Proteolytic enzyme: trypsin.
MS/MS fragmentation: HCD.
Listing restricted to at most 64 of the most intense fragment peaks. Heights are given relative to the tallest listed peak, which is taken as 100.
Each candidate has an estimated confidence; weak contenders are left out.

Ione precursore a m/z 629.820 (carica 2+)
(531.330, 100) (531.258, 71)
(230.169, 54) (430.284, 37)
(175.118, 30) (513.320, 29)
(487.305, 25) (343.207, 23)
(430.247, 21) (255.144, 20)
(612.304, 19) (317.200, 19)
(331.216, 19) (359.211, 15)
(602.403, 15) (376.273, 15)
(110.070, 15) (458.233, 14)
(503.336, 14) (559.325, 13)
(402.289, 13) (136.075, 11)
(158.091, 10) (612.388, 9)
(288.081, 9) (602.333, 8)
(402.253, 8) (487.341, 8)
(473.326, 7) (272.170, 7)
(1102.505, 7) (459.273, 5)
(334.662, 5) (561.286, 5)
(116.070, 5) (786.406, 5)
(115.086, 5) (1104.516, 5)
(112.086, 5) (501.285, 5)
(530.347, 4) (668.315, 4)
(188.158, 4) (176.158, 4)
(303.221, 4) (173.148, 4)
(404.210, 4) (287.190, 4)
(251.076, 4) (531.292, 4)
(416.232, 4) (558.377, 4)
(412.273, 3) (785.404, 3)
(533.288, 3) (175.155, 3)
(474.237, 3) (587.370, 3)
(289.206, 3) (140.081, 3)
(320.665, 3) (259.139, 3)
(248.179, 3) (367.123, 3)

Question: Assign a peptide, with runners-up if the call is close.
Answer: [+229.1629]-EDGHMITAR
Estimated probability: 0.90

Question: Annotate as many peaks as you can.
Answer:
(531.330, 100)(?) (531.258, 71)(b3)
(230.169, 54)(tag ion) (430.284, 37)(?)
(175.118, 30)(y1) (513.320, 29)(?)
(487.305, 25)(?) (343.207, 23)(?)
(430.247, 21)(?) (255.144, 20)(?)
(612.304, 19)(?) (317.200, 19)(?)
(331.216, 19)(a1) (359.211, 15)(b1)
(602.403, 15)(?) (376.273, 15)(?)
(110.070, 15)(Imm-H) (458.233, 14)(?)
(503.336, 14)(?) (559.325, 13)(?)
(402.289, 13)(?) (136.075, 11)(?)
(158.091, 10)(y1-NH3) (612.388, 9)(?)
(288.081, 9)(?) (602.333, 8)(?)
(402.253, 8)(?) (487.341, 8)(?)
(473.326, 7)(?) (272.170, 7)(?)
(1102.505, 7)(?) (459.273, 5)(?)
(334.662, 5)(b4 2+) (561.286, 5)(?)
(116.070, 5)(?) (786.406, 5)(?)
(115.086, 5)(?) (1104.516, 5)(?)
(112.086, 5)(Imm-R-NH3) (501.285, 5)(?)
(530.347, 4)(?) (668.315, 4)(b4)
(188.158, 4)(?) (176.158, 4)(?)
(303.221, 4)(?) (173.148, 4)(?)
(404.210, 4)(?) (287.190, 4)(?)
(251.076, 4)(?) (531.292, 4)(?)
(416.232, 4)(?) (558.377, 4)(?)
(412.273, 3)(?) (785.404, 3)(y7)
(533.288, 3)(?) (175.155, 3)(?)
(474.237, 3)(b2) (587.370, 3)(?)
(289.206, 3)(?) (140.081, 3)(?)
(320.665, 3)(?) (259.139, 3)(?)
(248.179, 3)(?) (367.123, 3)(?)